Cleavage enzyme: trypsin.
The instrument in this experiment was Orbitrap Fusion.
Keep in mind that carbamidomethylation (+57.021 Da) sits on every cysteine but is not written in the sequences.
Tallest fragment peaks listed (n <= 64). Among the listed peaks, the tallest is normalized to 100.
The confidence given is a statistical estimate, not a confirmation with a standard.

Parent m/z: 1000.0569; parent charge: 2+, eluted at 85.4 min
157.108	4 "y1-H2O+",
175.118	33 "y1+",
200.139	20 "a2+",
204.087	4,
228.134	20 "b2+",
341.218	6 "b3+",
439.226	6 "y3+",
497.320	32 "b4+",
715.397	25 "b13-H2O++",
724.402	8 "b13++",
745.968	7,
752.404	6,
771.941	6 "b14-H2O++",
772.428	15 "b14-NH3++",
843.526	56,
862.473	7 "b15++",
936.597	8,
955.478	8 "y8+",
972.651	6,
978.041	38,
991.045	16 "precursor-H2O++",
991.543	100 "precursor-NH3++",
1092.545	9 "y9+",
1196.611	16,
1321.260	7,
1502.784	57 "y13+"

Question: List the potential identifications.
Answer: NLIRPVLTHSSQTIYTR
Conf.: very strong
Close rivals: none close